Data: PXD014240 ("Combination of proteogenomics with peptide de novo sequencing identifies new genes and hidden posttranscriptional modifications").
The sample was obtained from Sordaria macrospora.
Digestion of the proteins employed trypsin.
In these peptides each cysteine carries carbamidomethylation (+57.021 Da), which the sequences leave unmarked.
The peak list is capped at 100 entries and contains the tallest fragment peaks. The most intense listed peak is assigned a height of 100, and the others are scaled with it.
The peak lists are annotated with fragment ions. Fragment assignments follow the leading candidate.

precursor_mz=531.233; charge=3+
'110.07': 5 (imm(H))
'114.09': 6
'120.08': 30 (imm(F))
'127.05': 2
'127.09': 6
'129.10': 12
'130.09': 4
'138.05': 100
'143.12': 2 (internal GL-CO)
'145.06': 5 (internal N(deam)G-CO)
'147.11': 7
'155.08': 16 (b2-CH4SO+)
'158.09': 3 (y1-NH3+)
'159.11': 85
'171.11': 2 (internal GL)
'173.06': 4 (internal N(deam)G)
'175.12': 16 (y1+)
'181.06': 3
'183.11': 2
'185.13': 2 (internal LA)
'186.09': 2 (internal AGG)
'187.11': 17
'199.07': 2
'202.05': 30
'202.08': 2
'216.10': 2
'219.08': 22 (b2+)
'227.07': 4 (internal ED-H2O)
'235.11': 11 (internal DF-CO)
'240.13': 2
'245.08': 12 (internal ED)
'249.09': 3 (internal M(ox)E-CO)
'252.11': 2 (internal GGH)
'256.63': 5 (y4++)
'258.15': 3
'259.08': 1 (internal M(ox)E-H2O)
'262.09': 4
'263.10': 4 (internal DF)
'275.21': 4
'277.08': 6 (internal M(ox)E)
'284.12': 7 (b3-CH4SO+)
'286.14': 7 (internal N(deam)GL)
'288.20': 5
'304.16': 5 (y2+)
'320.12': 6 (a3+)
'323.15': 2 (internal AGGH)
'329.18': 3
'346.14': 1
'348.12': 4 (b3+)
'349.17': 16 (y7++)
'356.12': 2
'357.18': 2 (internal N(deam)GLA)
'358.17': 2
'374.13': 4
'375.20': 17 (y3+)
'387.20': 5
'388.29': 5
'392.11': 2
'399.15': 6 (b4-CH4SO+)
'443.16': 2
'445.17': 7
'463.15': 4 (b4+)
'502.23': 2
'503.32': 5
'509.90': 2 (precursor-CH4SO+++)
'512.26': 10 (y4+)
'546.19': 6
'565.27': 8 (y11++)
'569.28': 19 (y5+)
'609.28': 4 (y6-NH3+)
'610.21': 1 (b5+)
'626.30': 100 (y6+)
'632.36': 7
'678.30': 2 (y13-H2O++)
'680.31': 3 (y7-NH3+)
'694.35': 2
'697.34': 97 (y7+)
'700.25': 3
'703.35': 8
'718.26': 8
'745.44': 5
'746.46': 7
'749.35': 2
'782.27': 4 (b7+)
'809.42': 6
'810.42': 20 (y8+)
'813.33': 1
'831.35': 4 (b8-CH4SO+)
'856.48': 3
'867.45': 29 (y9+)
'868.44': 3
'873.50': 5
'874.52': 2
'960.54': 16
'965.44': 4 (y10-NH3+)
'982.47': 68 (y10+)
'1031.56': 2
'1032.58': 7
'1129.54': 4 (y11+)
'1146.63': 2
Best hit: AM(ox)EDFN(deam)GLAGGHAER
Assignment confidence: 0.99
Modified residues: oxidation on M2 and deamidation on N6; Theoretical neutral mass: 1590.6733 Da; Bonds covered: 13 of 14; Species: Sordaria macrospora; Observed mass: 1590.677 Da; Stretches of unproven order: A1-M2